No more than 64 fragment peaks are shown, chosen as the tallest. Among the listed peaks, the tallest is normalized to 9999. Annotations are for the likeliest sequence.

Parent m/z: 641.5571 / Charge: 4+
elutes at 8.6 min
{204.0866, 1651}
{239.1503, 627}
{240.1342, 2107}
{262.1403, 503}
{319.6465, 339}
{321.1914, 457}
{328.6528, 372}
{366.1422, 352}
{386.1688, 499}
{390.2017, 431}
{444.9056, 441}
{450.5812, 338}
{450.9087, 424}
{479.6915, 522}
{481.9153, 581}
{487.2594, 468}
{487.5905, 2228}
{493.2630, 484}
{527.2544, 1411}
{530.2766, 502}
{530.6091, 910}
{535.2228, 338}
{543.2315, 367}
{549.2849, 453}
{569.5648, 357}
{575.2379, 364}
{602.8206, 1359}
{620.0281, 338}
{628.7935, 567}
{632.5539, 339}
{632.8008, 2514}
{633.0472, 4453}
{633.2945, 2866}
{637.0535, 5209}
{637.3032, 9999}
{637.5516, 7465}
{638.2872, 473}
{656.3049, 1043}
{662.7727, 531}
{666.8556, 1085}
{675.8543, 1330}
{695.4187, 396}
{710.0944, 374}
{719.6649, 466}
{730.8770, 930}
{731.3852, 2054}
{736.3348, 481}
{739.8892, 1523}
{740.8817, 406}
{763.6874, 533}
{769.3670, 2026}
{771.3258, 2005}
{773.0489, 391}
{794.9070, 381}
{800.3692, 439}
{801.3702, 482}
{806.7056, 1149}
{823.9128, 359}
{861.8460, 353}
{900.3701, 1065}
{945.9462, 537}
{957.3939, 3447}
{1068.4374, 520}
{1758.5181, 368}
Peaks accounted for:
262.1403,y2+ +DK
390.2017,y3+ +Q
527.2544,y4+ +H
656.3049,y5+ +E
328.6528,y5++
771.3258,y6+ +D
386.1688,y6++
900.3701,y7+ +E
957.3939,y8+ +G
543.2315,y9++ +Q
861.8460,y14++
736.3348,y18+++
769.3670,y19+++ +V
675.8543,b11++
450.9087,b11+++
739.8892,b12++ +Q
638.2872,y5-H2O+
319.6465,y5-H2O++
1068.4374,y9-NH3+
662.7727,y11-NH3++
240.1342,b2-H2O+
695.4187,b6-H2O+
602.8206,b10-H2O++
666.8556,b11-H2O++
730.8770,b12-H2O++
794.9070,b13-H2O++
823.9128,b14-NH3++
945.9462,b16-NH3++
637.0535,p-H2O++++
637.3032,p-NH3++++
637.5516,p-NH3++++ 13C
Candidates:
1. Q[Deamidated]KVEKVKHEDQQQGEDEHQDK | about even, 55%
2. QKVEKVKHEDQ[Deamidated]QQGEDEHQDK | less likely, 35%
3. QKVEKVKHEDQQ[Deamidated]QGEDEHQDK | less likely, 5%
Protein: Beta-casein (CSN2, P05814)
Location: 34-54
Protein's organism: Homo sapiens
Neutral mass: 2562.199 Da

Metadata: The material is from Homo sapiens. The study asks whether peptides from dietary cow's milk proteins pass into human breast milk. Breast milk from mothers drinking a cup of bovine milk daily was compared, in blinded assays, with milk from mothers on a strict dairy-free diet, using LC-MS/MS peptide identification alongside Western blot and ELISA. Breast milk peptide extracts analysed by HPLC-high resolution MS/MS on a Q Exactive instrument; peptides matched to bovine milk proteins. Experimental condition: material: breast milk. Digestion: trypsin. The method of fragmentation was HCD.